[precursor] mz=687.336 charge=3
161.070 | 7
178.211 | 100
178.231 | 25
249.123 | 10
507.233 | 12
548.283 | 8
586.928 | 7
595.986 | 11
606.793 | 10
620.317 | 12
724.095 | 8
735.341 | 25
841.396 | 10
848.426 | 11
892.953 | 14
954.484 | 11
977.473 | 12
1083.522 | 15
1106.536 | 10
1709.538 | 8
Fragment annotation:
- y6, 735.341
- b10, 1083.522
- y4, 507.233
- y5, 620.317
- y8, 977.473
- y7, 848.426
- b9, 954.484
- b8, 841.396
- b11(2+), 606.793
Putative peptide: GLADRC(+57.02)PALEELDLTAC(+57.02)R - very likely
PTMs: carbamidomethylation on C6 and carbamidomethylation on C17 | Calculated monoisotopic mass: 2058.9827 Da | Intensity explained: 36% | Bonds covered: 7 of 17 | Species: Homo sapiens | Precursor neutral mass: 2058.986 Da | Order not shown by the fragments: G1-A8, T15-R18

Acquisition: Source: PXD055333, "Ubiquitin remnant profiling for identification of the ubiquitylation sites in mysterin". This sample is of Homo sapiens origin. Experimental condition: strain: HEK293T; material: cells; extract: K-ε-GG ubiquitin remnant peptide enrichment. Proteins were subjected to digestion with trypsin. MS instrument: Orbitrap Fusion Lumos | fragmentation: HCD.